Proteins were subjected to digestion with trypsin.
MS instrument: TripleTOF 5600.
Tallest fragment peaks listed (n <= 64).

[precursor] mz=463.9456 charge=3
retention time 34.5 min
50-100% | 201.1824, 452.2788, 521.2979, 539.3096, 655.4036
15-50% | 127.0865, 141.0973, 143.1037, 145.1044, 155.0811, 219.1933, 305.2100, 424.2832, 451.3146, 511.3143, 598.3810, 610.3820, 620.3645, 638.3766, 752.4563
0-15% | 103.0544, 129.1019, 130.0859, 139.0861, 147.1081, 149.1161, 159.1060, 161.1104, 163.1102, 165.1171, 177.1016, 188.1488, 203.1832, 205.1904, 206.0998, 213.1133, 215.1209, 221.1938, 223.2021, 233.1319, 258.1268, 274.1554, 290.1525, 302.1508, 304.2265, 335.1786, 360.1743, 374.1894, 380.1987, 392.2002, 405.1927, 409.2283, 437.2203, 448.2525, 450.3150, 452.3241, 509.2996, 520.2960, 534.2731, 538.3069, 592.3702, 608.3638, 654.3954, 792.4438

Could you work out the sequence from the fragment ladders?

The neutral mass of the precursor (m/z 463.9456, 3+) is 1388.815 Da.

y ladder, starting at 19.018 for water plus a proton, read from the C-terminus:
y1 451.3146: +432.2968 = K(+304.21)
y2 598.3810: +147.0664 = F
y3 655.4036: +57.0226 = G
y4 752.4563: +97.0527 = P
Spacing between the final y ion and MH+: 637.37 = a gap that may be F + W, after taking off the terminal +304.21 (this step gives no order)

The b series is read from the N-terminus and starts from a proton (1.007):
b1 452.2788: +451.2715 = F with the terminal +304.21
b2 539.3096: +87.0308 = S
b3 638.3766: +99.0670 = V
b5 792.4438: +154.0672 = a gap that may be G + P (this step gives no order)
The gap from the last b ion to the whole peptide (MH+, less water) is 579.37, which corresponds to a gap that may be F + K(+304.21) (this step gives no order)

The matching sequence is [iTRAQ8plex]-FSVPGFK[iTRAQ8plex], which has a calculated mass of 1388.828 Da.

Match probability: 0.99
Explained peaks: 451.3146 y1, 598.3810 y2, 655.4036 y3, 752.4563 y4, 452.2788 b1, 539.3096 b2, 638.3766 b3, 792.4438 b5, 521.2979 b2-H2O, 620.3645 b3-H2O, 424.2832 a1, 511.3143 a2, 610.3820 a3, 127.0865 int PG-CO, 155.0811 int PG, 305.2100 intact tag